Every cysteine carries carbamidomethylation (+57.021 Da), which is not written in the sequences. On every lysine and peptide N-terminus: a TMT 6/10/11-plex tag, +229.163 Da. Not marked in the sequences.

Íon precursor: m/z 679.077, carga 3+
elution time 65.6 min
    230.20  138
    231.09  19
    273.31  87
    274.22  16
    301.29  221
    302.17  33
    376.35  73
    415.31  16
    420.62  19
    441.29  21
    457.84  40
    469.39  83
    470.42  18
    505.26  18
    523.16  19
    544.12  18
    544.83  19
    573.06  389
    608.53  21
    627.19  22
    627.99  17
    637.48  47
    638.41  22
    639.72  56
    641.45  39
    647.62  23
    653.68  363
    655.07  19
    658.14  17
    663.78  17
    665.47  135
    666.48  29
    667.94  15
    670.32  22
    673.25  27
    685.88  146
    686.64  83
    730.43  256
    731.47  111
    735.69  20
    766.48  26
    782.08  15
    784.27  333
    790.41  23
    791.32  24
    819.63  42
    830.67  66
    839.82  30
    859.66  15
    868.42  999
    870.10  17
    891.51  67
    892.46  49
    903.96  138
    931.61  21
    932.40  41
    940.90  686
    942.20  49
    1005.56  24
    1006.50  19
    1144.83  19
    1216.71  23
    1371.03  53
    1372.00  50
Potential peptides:
1. APAPVPEGKPQEK, probability 0.99
Modifications: only the fixed ones
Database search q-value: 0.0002
Taxon: Paratrimastix pyriformis
Neutral mass: 2034.209 Da
Peak identities:
376.35: y(1)
730.43: y(4)
1144.83: y(6)
573.06: y(6)²⁺
685.88: y(8)²⁺
735.69: y(9)²⁺
784.27: y(10)²⁺
819.63: y(11)²⁺
868.42: y(12)²⁺
301.29: b(1)
469.39: b(3)
665.47: b(5)
891.51: b(7)
653.68: b(9)²⁺
830.67: b(12)²⁺
273.31: a(1)
441.29: a(3)
673.25: precursor-H2O³⁺
470.42: b(3) M+1
666.48: b(5) M+1
731.47: y(4) M+1
892.46: b(7) M+1

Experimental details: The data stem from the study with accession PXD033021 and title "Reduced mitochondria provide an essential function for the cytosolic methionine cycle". The sample was prepared from Paratrimastix pyriformis. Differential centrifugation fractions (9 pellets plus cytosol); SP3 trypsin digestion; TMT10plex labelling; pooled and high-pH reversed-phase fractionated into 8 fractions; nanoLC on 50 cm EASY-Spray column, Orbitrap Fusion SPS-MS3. Experimental condition: material: cells; tmt channels: differential centrifugation subcellular fractions (LOPIT). The proteins had been digested by trypsin. Fragmentation was carried out by CID, with Orbitrap Fusion as the instrument. Fragment tolerance: 0.5 m/z.